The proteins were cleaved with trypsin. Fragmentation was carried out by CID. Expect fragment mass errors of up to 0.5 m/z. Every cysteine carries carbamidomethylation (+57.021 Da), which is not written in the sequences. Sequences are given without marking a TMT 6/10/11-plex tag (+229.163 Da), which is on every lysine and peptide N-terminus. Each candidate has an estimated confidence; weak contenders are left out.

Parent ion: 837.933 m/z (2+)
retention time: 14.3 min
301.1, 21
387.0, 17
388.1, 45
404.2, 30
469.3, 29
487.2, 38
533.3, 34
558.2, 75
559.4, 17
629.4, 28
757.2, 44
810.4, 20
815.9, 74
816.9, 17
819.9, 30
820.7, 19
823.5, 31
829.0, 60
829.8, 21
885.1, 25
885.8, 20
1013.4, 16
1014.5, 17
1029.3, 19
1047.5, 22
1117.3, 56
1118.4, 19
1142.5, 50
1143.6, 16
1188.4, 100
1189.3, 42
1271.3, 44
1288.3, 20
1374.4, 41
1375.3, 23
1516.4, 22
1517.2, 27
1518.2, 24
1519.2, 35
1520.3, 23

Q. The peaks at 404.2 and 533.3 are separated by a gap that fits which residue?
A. The residue mass of glutamate (E) is 129.0, which matches the gap of 129.1.

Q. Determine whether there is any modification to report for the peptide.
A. The answer is no.

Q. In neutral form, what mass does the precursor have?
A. 1673.851 Da. Working: subtract the proton mass 1.00728 from the m/z, then multiply by 2.

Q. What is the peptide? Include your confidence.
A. ASVAAQQQEETQR, probability 99%

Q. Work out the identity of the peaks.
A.
404.2: y3
533.3: y4
1117.3: y9
1188.4: y10
1374.4: y12
301.1: b1
388.1: b2
487.2: b3
558.2: b4
629.4: b5
757.2: b6
885.1: b7
1013.4: b8
1142.5: b9
1271.3: b10
1029.3: y8-NH3
469.3: b3-H2O
829.0: p-H2O++
559.4: b4 13C
1118.4: y9 13C
1143.6: b9 13C
1189.3: y10 13C
1375.3: y12 13C

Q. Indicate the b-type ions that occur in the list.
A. b1, b2, b3, b4, b5, b6, b7, b8, b9 and b10.

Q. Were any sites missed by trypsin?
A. No missed sites.

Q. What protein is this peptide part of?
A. E3 ubiquitin-protein ligase ZNF598 (Znf598, Q80YR4, Mus musculus), residues 349 to 361.